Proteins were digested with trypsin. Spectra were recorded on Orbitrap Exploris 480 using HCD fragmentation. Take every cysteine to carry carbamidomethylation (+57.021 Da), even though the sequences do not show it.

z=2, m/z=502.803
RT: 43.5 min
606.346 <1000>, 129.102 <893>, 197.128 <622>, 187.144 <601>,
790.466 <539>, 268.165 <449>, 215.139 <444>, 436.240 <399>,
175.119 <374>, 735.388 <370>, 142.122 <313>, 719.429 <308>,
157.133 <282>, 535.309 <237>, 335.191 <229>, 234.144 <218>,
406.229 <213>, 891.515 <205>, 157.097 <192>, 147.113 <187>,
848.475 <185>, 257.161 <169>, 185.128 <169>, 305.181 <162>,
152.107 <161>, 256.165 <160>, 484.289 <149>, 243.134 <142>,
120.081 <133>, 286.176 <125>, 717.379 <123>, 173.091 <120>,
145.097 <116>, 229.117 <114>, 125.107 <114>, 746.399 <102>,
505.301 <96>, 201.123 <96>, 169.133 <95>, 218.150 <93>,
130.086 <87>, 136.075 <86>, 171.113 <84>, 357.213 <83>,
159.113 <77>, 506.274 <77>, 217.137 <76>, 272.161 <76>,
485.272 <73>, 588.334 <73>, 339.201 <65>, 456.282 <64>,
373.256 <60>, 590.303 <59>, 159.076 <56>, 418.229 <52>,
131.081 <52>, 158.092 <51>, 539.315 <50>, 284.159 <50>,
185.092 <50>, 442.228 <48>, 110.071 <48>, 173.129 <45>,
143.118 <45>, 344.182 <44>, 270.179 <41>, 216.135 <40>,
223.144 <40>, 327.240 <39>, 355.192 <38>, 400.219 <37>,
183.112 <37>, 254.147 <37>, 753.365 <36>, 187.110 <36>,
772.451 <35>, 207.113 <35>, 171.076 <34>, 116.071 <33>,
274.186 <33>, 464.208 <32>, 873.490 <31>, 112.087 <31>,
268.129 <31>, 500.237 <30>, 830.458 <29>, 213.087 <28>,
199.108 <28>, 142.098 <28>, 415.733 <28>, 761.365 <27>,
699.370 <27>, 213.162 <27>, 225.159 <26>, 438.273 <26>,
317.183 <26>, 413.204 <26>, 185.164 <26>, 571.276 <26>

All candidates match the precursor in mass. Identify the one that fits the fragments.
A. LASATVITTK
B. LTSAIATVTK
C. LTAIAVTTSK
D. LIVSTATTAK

The answer is C.

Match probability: 0.99
Labelled peaks: 606.346 (y6), 129.102 (y1-H2O), 197.128 (b2-H2O), 187.144 (a2), 790.466 (y8), 268.165 (b3-H2O), 215.139 (b2), 436.240 (y4), 719.429 (y7), 157.133 (int AI-CO), 535.309 (y5), 335.191 (y3), 234.144 (y2), 891.515 (y9), 147.113 (y1), 185.128 (int AI), 256.165 (int AIA), 286.176 (b3), 173.091 (int TA), 145.097 (int TA-CO), 201.123 (int VT), 130.086 (y1-NH3), 171.113 (int AV), 357.213 (int TAIA), 272.161 (int AVT), 588.334 (y6-H2O), 418.229 (y4-H2O), 173.129 (int VT-CO), 143.118 (int AV-CO), 216.135 (y2-H2O), 183.112 (int VT-H2O), 772.451 (y8-H2O), 317.183 (y3-H2O)
Further peaks fit a co-eluting peptide: GVIETVTSAK, 2+, precursor 502.78. Ions: 157.097 (b2), 218.150 (y2), 270.179 (b3), 305.181 (y3), 406.229 (y4), 505.301 (y5), 735.388 (y7), 848.475 (y8)